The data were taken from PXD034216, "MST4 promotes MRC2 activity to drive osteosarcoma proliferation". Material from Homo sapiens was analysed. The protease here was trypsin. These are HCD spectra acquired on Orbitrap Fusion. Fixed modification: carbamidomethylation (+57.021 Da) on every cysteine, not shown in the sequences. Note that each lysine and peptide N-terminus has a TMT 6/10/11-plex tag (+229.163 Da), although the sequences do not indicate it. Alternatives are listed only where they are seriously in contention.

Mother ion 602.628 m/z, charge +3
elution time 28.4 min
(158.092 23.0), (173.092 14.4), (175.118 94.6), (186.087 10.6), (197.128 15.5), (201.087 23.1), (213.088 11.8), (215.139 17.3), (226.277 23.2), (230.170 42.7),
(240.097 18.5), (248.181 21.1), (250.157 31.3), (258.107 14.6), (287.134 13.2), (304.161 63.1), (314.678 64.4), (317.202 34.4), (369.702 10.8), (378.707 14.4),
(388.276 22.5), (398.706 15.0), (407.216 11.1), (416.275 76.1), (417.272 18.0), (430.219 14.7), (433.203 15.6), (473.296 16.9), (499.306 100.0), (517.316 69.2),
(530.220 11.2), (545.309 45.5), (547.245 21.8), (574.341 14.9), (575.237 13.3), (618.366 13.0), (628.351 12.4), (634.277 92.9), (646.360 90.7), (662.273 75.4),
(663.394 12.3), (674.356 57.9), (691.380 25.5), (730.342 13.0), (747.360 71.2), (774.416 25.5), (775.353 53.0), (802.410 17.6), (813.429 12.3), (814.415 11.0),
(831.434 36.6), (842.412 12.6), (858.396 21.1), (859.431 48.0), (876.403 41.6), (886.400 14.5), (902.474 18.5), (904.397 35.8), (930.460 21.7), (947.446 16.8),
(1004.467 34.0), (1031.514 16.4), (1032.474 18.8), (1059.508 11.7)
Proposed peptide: SVTEQGAELS(fo)NEER
ID confidence: 75%
Competing matches: other [25%]
Neutral mass: 1804.862 Da
Assigned peaks:
(158.092 23.0) "y1-NH3", (173.092 14.4) "internal AE-CO", (175.118 94.6) "y1", (186.087 10.6) "internal QG", (197.128 15.5) "unassigned", (201.087 23.1) "internal AE", (213.088 11.8) "unassigned", (215.139 17.3) "unassigned", (226.277 23.2) "unassigned", (230.170 42.7) "tag ion",
(240.097 18.5) "internal EQ-H2O", (248.181 21.1) "unassigned", (250.157 31.3) "unassigned", (258.107 14.6) "internal EQ", (287.134 13.2) "y2-NH3", (304.161 63.1) "y2", (314.678 64.4) "unassigned", (317.202 34.4) "b1", (369.702 10.8) "unassigned", (378.707 14.4) "unassigned",
(388.276 22.5) "a2", (398.706 15.0) "unassigned", (407.216 11.1) "unassigned", (416.275 76.1) "b2", (417.272 18.0) "unassigned", (430.219 14.7) "unassigned", (433.203 15.6) "y3", (473.296 16.9) "unassigned", (499.306 100.0) "b3-H2O", (517.316 69.2) "b3",
(530.220 11.2) "y4-NH3", (545.309 45.5) "unassigned", (547.245 21.8) "y4", (574.341 14.9) "unassigned", (575.237 13.3) "unassigned", (618.366 13.0) "a4", (628.351 12.4) "b4-H2O", (634.277 92.9) "unassigned", (646.360 90.7) "b4", (662.273 75.4) "y5",
(663.394 12.3) "unassigned", (674.356 57.9) "unassigned", (691.380 25.5) "unassigned", (730.342 13.0) "unassigned", (747.360 71.2) "unassigned", (774.416 25.5) "b5", (775.353 53.0) "y6", (802.410 17.6) "unassigned", (813.429 12.3) "b6-H2O", (814.415 11.0) "b6-NH3",
(831.434 36.6) "b6", (842.412 12.6) "unassigned", (858.396 21.1) "unassigned", (859.431 48.0) "unassigned", (876.403 41.6) "unassigned", (886.400 14.5) "unassigned", (902.474 18.5) "b7", (904.397 35.8) "y7", (930.460 21.7) "unassigned", (947.446 16.8) "unassigned",
(1004.467 34.0) "unassigned", (1031.514 16.4) "b8", (1032.474 18.8) "unassigned", (1059.508 11.7) "unassigned"